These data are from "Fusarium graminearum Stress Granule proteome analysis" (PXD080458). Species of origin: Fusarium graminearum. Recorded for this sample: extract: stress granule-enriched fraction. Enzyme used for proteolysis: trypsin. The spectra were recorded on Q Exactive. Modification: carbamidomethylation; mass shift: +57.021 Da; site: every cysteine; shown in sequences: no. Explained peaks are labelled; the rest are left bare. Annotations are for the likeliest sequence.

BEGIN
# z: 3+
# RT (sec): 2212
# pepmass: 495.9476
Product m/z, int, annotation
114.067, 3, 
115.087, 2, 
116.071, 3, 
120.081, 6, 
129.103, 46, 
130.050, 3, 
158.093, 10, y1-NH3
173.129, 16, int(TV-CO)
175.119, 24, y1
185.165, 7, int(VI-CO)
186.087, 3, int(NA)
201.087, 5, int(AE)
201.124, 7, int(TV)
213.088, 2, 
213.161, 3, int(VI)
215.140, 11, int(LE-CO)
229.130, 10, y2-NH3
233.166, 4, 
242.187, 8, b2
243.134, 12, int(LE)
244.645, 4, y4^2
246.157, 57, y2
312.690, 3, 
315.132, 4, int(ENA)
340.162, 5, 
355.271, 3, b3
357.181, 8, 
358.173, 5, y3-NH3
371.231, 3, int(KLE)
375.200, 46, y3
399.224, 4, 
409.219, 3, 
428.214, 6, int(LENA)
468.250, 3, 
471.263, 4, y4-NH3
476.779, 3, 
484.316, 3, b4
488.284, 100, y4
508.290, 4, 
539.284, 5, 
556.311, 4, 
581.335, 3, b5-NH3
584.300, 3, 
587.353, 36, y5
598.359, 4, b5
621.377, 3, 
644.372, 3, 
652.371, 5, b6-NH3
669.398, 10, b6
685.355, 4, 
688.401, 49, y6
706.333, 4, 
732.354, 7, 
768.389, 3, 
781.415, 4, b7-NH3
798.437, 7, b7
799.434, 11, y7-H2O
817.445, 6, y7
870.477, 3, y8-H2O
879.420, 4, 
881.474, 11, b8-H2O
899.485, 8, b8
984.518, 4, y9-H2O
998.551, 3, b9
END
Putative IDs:
  IKLENAETVIEAR 95%
  KILENAETVIEAR 5%
Mods: none; Theoretical neutral mass: 1484.8199 Da; Precursor mass error: +0.7 ppm; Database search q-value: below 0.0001; Protein match: Dehydrogenase FUB6 (FUG_LOCUS211466, A0A2H3GU77); Position in protein: 314-326; Taxon: Gibberella zeae